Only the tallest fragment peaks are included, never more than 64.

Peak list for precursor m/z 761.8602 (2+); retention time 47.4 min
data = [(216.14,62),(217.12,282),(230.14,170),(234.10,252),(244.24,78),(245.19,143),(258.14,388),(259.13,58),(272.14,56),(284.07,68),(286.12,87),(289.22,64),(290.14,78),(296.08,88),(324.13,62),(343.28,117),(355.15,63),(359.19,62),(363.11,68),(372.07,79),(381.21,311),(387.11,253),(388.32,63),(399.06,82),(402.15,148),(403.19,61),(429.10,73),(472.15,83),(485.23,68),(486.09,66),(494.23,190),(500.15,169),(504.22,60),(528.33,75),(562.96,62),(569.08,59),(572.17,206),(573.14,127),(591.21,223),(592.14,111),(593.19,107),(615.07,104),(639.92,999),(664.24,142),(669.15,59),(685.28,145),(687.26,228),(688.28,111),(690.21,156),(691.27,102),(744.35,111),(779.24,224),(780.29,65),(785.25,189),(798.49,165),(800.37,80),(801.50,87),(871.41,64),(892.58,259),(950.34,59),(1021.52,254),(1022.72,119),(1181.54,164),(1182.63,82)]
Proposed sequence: DEPC[Carbamidomethyl]EIDAVIFSK (confidence 0.99)
Precursor error: +2.5 ppm
Bond coverage: 9 of 12
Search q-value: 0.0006
Organism: Bacillus subtilis
Observed mass: 1521.706 Da
Order not fixed by the main ion series: D1-E2, A8-V9, S12-K13
What each peak is: 216.14: y2-H2O | 217.12: a2 or y2-NH3 | 234.10: y2 | 324.13: b3-H2O | 363.11: y3-H2O | 381.21: y3 | 494.23: y4 | 591.21: y10²⁺ | 639.92: y11²⁺ | 664.24: y6 | 744.35: b6 | 779.24: y7 | 780.29: y7 iso1 | 892.58: y8 | 1021.52: y9 | 1181.54: y10 | 1182.63: y10 iso1

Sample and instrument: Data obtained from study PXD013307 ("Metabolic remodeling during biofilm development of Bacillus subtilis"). Organism of origin: Bacillus subtilis subsp. subtilis NCIB 3610 = ATCC 6051 = DSM 10. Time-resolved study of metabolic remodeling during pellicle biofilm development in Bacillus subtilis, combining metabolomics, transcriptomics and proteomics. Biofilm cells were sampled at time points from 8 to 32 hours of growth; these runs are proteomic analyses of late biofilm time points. The sample: strain: NCIB 3610; material: pellicle biofilm cells; time: 32 h. The sample was digested using trypsin. Fragmentation = HCD. Fragment tolerance: 0.5 m/z.